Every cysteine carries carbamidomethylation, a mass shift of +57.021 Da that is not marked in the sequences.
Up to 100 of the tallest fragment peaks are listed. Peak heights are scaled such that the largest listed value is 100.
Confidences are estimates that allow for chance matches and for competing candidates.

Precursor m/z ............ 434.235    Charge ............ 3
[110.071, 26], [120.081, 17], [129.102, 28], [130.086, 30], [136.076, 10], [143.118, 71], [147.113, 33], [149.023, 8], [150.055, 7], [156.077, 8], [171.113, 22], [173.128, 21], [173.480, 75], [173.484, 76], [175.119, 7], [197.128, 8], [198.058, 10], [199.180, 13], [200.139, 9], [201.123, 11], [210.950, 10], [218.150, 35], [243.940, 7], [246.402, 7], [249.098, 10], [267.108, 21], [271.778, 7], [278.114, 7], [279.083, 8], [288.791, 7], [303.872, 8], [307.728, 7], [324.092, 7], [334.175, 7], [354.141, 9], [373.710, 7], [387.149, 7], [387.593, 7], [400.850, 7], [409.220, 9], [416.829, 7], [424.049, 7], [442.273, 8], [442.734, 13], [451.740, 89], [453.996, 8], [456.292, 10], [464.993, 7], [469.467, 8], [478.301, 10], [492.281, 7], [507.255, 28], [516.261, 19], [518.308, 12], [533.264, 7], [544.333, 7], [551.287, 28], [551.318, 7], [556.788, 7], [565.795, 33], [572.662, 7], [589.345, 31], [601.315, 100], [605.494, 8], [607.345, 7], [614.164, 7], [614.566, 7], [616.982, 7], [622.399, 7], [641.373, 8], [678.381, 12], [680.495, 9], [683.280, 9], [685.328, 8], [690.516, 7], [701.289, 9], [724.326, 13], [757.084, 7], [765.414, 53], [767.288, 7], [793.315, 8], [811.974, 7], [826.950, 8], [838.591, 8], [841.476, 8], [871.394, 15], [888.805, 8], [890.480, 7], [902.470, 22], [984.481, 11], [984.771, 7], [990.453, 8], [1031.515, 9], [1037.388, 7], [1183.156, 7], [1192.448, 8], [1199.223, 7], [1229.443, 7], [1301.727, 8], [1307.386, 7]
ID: VAVEHSAEFLAK
Confidence: firm
Explained intensity: 48%
Backbone bonds with an ion: 10 of 11
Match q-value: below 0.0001
Species: Chlamydomonas reinhardtii
Measured neutral mass: 1299.683 Da
Peak assignments: 110.071 is imm(H); 120.081 is imm(F); 129.102 is y(1)-H2O; 130.086 is y(1)-NH3; 143.118 is a(2); 147.113 is y(1); 171.113 is b(2); 200.139 is y(2)-H2O; 201.123 is y(2)-NH3; 218.150 is y(2); 249.098 is int EH-H2O; 267.108 is int EH; 354.141 is int EHS; 442.734 is y(8)-H2O^2+; 451.740 is y(8)^2+; 478.301 is y(4); 507.255 is y(9)-H2O^2+; 516.261 is y(9)^2+; 556.788 is y(10)-H2O^2+; 565.795 is y(10)^2+; 601.315 is y(11)^2+; 607.345 is y(5); 678.381 is y(6); 765.414 is y(7); 902.470 is y(8); 1031.515 is y(9)

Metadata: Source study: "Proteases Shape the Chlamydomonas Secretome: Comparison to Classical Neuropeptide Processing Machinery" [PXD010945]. organism=Chlamydomonas reinhardtii. Experimental condition: material: soluble secretome of mating gametes; extract: SDS-PAGE gel slice, tryptic digest. The digest was prepared with trypsin. MS instrument: Orbitrap Fusion | fragmentation: HCD.